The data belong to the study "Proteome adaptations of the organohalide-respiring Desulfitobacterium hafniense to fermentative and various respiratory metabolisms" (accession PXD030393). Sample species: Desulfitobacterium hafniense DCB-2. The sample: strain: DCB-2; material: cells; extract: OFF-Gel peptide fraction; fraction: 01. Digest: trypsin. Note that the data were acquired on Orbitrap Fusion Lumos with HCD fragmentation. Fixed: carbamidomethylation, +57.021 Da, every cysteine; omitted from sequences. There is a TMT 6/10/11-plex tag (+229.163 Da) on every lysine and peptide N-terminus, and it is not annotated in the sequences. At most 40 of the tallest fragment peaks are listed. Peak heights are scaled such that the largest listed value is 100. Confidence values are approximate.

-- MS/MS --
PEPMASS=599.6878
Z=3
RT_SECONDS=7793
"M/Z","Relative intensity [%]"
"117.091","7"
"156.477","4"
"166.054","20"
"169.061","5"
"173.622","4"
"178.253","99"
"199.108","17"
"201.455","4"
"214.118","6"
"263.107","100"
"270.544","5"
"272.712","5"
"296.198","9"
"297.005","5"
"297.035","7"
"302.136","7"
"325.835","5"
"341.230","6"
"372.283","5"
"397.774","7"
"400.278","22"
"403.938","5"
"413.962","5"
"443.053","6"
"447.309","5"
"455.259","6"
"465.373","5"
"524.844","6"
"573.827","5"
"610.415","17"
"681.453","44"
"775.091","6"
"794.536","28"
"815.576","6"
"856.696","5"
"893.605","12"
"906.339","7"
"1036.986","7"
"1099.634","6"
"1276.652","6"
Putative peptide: GIPLALVTAEALGVPM(ox) - highly likely
Formula: C79[13C]4H142N17[15N]O23S; Monoisotopic mass: 1796.0320 Da; Precursor mass error: +5.3 ppm; Backbone bonds with an ion: 7 of 15; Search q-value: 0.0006; Species: Desulfitobacterium hafniense; Order not fixed by the main ion series: G1-I2, P3-L4, T8-V14
Ions assigned: [(263.11, "y2"), (681.45, "b5"), (794.54, "b6"), (400.28, "b2"), (166.05, "y1"), (610.42, "b4"), (199.11, "y2-CH4SO"), (893.61, "b7"), (302.14, "internal TAE"), (372.28, "a2")]